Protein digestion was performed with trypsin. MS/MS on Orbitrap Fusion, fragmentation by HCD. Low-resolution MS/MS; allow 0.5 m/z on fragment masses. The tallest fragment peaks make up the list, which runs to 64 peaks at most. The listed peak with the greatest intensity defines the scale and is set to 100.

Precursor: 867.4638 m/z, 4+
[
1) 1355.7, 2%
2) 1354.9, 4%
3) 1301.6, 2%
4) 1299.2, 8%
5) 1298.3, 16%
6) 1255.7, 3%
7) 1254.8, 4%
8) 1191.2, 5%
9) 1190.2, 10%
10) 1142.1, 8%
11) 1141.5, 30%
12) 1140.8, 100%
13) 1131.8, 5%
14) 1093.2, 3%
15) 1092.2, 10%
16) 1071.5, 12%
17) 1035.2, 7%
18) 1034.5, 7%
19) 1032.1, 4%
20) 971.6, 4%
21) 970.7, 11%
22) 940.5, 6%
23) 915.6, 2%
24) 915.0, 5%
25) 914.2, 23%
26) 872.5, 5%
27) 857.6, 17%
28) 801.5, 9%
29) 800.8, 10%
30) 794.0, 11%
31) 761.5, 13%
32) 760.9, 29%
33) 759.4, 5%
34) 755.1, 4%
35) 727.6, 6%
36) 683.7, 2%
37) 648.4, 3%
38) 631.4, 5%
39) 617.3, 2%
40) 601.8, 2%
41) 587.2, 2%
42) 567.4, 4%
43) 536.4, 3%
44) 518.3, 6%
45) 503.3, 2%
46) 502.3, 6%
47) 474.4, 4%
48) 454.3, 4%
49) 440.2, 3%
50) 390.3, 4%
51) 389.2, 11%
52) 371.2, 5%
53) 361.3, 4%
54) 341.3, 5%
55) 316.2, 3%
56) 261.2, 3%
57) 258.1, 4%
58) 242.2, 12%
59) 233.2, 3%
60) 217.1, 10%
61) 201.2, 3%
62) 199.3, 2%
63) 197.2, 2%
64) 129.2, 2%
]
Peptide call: GAIFIEQISEVPDGAILIFSAHGVSQAVRNEAK
ID confidence: 99%
Formula: C155H248N42O48
Calculated mass: 3465.8256 Da
Precursor mass error: +0.1 ppm
Bond coverage: 19 of 32
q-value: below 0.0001
Order not fixed by the main ion series: G1-I3, G14-A15, S20-A21, H22-S25, Q26-V28, R29-K33
Ion assignments:
201.2,y2-NH3
242.2,b3
371.2,b4-H2O
389.2,b4
390.3,b4 isotope
502.3,b5
503.3,b5 isotope
617.3,y5
631.4,b6
648.4,y12++
727.6,y14++
759.4,b7
760.9,y22+++
794.0,y23+++
800.8,y15++
857.6,y16++
872.5,b8
914.2,y17++
915.6,y8
970.7,y18++
1034.5,y20++
1071.5,b10-NH3
1092.2,y21++
1140.8,y22++
1141.5,y11-NH3
1190.2,y23++
1254.8,y24++
1298.3,y25++
1354.9,y26++